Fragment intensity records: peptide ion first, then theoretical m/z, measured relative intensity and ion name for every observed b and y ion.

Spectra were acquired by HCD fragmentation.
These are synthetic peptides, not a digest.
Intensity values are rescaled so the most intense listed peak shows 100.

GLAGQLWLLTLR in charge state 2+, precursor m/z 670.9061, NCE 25
171.113	24	b2+
175.119	7	y1+
242.150	16	b3+
288.203	10	y2+
299.171	9	b4+
389.251	34	y3+
427.230	15	b5+
502.335	33	y4+
521.824	3	y8++
540.314	20	b6+
550.335	4	y9++
585.853	16	y10++
615.419	42	y5+
642.395	1	y11++
726.393	10	b7+
801.498	100	y6+
839.477	10	b8+
914.582	65	y7+
952.561	9	b9+
1042.641	16	y8+
1053.609	4	b10+
1099.662	38	y9+
1170.699	24	y10+

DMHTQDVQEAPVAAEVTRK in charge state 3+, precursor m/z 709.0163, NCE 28
147.113	2	y1+
303.214	2	y2+
316.690	1	y5++
352.208	4	y6++
364.637	3	b6++
384.134	12	b3+
387.727	10	y7++
404.262	6	y3+
414.171	8	b7++
478.201	22	b8++
485.181	6	b4+
485.788	95	y9++
503.330	9	y4+
521.306	16	y10++
542.722	49	b9++
578.240	22	b10++
585.828	2	y11++
613.240	6	b5+
626.767	9	b11++
632.373	15	y5+
649.857	4	y12++
676.301	5	b12++
699.391	7	y13++
711.820	5	b13++
728.267	16	b6+
747.338	2	b14++
756.904	6	y14++
774.447	45	y7+
820.934	7	y15++
827.335	31	b7+
871.458	18	y16++
873.515	14	y8+
939.987	3	y17++
955.394	17	b8+
970.568	100	y9+
989.968	1	b18++
1041.605	9	y10+
1084.436	22	b9+
1155.474	43	b10+
1170.648	6	y11+
1351.595	1	b12+

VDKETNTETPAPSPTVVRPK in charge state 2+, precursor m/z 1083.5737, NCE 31
400.267	14	y3+
472.240	15	b4+
573.288	10	b5+
598.404	8	y5+
687.331	10	b6+
788.378	7	b7+
796.504	11	y7+
912.479	6	y17++
917.421	10	b8+
976.526	27	y18++
980.589	48	y9+
1018.469	20	b9+
1148.679	100	y11+
1249.726	32	y12+
1378.769	14	y13+
1479.817	13	y14+
1694.907	15	y16+

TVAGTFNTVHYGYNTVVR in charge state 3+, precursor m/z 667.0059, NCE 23
175.119	1	y1+
201.123	33	b2+
272.160	5	b3+
274.187	1	y2+
329.182	1	b4+
373.256	1	y3+
376.208	1	y6++
430.230	1	b5+
474.303	1	y4+
514.762	1	b10++
554.780	1	y9++
588.346	1	y5+
604.315	1	y10++
654.838	1	y11++
691.341	1	b7+
711.860	3	y12++
751.410	1	y6+
785.394	6	y13++
808.431	2	y7+
835.918	4	y14++
863.415	1	b16++
864.429	19	y15++
891.457	10	b9+
899.947	100	y16++
949.481	1	y17++
971.495	1	y8+
1108.553	2	y9+
1207.622	1	y10+
1308.670	1	y11+
1422.712	1	y12+

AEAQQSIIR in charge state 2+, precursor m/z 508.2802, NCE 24
175.119	18	y1+
201.087	73	b2+
272.124	18	b3+
288.203	18	y2+
308.692	1	y5++
372.722	9	y6++
400.183	9	b4+
401.287	10	y3+
408.240	34	y7++
472.762	5	y8++
488.319	43	y4+
528.241	6	b5+
615.273	2	b6+
616.378	72	y5+
744.436	38	y6+
815.473	100	y7+
841.441	2	b8+
944.516	2	y8+